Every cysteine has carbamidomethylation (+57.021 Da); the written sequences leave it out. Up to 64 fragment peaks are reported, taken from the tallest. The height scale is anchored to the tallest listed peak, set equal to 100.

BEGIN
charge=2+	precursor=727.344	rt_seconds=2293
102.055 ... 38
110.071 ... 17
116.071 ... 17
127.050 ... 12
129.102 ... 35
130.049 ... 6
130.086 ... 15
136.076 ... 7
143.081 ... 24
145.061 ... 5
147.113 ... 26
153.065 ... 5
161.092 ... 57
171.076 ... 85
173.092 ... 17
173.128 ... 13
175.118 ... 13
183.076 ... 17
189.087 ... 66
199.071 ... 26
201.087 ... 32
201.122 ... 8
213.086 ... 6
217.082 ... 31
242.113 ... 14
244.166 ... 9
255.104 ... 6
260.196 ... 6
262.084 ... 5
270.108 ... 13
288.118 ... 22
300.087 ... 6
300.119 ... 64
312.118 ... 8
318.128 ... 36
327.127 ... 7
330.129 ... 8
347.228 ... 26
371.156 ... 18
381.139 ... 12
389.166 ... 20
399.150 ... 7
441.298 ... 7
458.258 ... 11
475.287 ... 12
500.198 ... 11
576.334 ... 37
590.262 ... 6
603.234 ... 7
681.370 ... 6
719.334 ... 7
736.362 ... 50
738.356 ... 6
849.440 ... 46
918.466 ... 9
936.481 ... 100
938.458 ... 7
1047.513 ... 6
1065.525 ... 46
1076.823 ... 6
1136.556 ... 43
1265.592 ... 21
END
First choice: TSEAESLCTQSLK
Match probability: 99%
Mods: only the fixed ones; Calculated mass: 1452.6766 Da; Matched intensity: 83%; Order taken from the database: T1-S2
Fragment annotation: 102.055 imm(E) | 129.102 y1-H2O | 130.086 y1-NH3 | 147.113 y1 | 161.092 a2 | 171.076 b2-H2O | 173.092 internal-EA-CO | 173.128 internal-SL-CO | 183.076 internal-EA-H2O | 189.087 b2 | 199.071 internal-SE-H2O | 201.087 internal-EA | 201.122 internal-SL | 217.082 internal-SE | 260.196 y2 | 262.084 internal-CT | 270.108 internal-SEA-H2O | 288.118 internal-SEA | 300.119 b3-H2O | 312.118 internal-EAE-H2O | 318.128 b3 | 330.129 internal-EAE | 347.228 y3 | 371.156 b4-H2O | 389.166 b4 | 458.258 y4-NH3 | 475.287 y4 | 500.198 b5-H2O | 576.334 y5 | 719.334 y6-NH3 | 736.362 y6 | 849.440 y7 | 918.466 y8-H2O | 936.481 y8 | 1047.513 y9-H2O | 1065.525 y9 | 1136.556 y10 | 1265.592 y11

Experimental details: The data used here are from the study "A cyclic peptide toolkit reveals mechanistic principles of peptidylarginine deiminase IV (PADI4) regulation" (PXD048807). Source organism: Mus musculus. Conditions of this sample: strain: E14 mouse embryonic stem cells; material: cell lysate; genotype: stable expression of human PADI4; extract: cyclic peptide pull-down. Digestion: trypsin. Spectra from Q Exactive, fragmentation method HCD.